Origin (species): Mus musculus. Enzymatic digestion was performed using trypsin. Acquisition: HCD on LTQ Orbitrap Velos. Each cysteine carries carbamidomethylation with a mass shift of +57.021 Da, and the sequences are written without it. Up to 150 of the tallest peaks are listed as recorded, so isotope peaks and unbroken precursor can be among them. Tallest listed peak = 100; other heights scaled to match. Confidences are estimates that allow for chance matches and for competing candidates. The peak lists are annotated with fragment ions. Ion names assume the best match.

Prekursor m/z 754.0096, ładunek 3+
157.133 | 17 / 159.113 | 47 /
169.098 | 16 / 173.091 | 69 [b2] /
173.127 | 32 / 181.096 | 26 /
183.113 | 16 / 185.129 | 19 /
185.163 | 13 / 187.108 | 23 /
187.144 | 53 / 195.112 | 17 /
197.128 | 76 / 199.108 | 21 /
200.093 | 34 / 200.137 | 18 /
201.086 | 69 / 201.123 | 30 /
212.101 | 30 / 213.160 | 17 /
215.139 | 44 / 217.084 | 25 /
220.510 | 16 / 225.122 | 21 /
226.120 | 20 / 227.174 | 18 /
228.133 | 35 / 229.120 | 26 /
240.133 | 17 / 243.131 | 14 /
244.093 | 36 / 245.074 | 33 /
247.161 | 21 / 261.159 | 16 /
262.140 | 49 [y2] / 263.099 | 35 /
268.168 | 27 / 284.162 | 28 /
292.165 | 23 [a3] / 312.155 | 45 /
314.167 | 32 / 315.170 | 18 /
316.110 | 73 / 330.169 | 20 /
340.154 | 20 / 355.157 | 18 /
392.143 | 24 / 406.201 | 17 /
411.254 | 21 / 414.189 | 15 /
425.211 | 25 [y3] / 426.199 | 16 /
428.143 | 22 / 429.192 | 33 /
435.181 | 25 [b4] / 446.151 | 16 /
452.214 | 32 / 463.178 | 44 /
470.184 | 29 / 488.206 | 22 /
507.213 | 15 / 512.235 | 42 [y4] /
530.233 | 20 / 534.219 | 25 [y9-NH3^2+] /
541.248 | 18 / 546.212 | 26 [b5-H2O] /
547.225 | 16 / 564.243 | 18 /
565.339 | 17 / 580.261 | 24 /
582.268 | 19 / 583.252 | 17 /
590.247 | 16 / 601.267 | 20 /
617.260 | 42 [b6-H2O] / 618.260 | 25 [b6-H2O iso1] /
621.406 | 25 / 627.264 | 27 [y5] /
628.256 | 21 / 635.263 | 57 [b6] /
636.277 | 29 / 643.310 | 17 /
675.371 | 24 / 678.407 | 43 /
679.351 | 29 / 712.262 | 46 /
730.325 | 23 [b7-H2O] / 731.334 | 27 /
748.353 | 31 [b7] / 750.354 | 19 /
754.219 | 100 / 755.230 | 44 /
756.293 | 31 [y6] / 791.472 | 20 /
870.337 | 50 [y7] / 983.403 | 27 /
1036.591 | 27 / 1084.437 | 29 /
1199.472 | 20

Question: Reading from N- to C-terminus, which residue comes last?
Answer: D, that is, aspartate.

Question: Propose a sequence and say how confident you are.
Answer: TAFDEAIAELDTLNEDSYKD
ID confidence: confident

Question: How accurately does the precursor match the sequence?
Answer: Referenced to the computed m/z of 754.0095, the error is +0.1 ppm.

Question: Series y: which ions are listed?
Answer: y2, y3, y4, y5, y6 and y7.